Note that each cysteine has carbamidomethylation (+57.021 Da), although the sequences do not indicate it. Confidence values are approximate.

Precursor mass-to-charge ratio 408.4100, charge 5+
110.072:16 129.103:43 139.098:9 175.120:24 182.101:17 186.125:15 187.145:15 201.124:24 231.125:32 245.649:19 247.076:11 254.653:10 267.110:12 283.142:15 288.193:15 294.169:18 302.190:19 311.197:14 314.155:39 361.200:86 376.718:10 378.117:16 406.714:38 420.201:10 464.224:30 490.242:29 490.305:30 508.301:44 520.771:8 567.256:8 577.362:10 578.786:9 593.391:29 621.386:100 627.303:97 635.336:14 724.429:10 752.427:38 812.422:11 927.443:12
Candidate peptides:
- RHLTIMMDIDGKHEWR - near certain
Mods: none
Elemental formula: C88H140N28O24S2
Calculated monoisotopic mass: 2037.0037 Da
Precursor error: +4.9 ppm
Cleavages seen: 11 of 15
Protein match: VIP36-like protein (LMAN2L, Q9H0V9)
Protein's organism: Homo sapiens
Stretches of unproven order: R1-H2, L3-T4, M7-D8, G11-K12
Fragment ions: 110.072 (immonium H); 175.120 (y1); 186.125 (int GK); 245.649 (b4-H2O++); 247.076 (int MD); 254.653 (b4++); 267.110 (int HE); 294.169 (b2); 302.190 (b5-H2O++); 311.197 (b5++); 314.155 (y4++); 361.200 (y2); 376.718 (b6++); 378.117 (int MMD); 406.714 (y6++); 464.224 (y7++); 490.242 (y3); 508.301 (b4); 520.771 (y8++); 593.391 (a5); 621.386 (b5); 627.303 (y4); 724.429 (a6); 752.427 (b6); 812.422 (y6); 927.443 (y7)

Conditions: The material is from Homo sapiens. Proteins were subjected to digestion with trypsin. For these spectra the fragmentation method was HCD.